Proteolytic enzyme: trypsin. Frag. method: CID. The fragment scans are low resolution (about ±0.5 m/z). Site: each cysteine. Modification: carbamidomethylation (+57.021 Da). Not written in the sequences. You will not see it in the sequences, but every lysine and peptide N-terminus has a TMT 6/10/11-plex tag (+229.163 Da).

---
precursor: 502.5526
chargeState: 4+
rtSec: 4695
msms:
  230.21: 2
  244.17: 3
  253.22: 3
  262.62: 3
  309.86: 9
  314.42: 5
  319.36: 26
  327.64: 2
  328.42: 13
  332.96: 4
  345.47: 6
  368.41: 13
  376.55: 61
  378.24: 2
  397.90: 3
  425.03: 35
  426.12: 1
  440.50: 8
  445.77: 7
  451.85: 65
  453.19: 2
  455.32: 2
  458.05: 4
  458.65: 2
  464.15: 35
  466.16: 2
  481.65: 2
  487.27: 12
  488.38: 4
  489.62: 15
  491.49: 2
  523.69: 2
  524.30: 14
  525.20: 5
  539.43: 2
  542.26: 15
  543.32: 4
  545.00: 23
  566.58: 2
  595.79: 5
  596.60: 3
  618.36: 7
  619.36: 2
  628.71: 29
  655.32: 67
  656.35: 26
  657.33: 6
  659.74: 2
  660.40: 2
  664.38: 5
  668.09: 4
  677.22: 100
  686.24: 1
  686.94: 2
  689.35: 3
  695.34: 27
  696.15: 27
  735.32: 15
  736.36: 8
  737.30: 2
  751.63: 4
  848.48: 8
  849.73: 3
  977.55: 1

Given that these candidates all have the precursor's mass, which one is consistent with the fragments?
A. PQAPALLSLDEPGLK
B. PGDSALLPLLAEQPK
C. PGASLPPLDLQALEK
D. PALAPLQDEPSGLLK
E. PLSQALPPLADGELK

PGASLPPLDLQALEK, option C.

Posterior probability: 99%
Labelled peaks: 253.22 [y2(2+)] | 309.86 [y3(2+)] | 328.42 [b5(2+)] | 376.55 [y1 or b6(2+)] | 425.03 [b7(2+)] | 487.27 [y2-H2O] | 488.38 [y2-H2O iso1] | 524.30 [b4-H2O] | 525.20 [b4-H2O iso1] | 539.43 [b9(2+)] | 542.26 [b4] | 543.32 [b4 iso1] | 595.79 [b10(2+)] | 618.36 [y3] | 619.36 [y3 iso1] | 628.71 [y9(2+)] | 655.32 [b5] | 656.35 [b5 iso1] | 677.22 [y10(2+)] | 689.35 [y4] | 695.34 [b12(2+)]